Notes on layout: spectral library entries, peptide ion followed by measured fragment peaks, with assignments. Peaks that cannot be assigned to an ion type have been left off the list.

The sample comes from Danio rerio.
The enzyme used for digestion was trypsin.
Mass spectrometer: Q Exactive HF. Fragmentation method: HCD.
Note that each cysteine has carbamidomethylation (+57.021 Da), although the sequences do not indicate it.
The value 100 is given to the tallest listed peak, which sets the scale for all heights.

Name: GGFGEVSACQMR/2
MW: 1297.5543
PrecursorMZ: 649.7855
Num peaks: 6
594.247 18 y4
665.288 33 y5
752.319 100 y6
851.382 71 y7
980.428 21 y8
1037.453 30 y9
P(correct): 99%

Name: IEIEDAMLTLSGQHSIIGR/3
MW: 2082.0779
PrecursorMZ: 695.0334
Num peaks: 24
175.118 8 y1
215.140 73 a2
232.142 16 y2
243.134 100 b2
345.225 8 y3
356.219 8 b3
358.160 8 int IED
477.764 10 y9++
534.299 9 y10++
584.827 12 y11++
585.331 15 y11++ M+1
641.367 23 y12++
682.395 11 y6
706.893 10 y13++
742.406 20 y14++
799.921 23 y15++
864.443 27 y16++
867.482 19 y8
920.986 31 y17++
954.515 40 y9
985.503 15 y18++
1067.598 27 y10
1168.639 38 y11
1281.716 11 y12
P(correct): 99%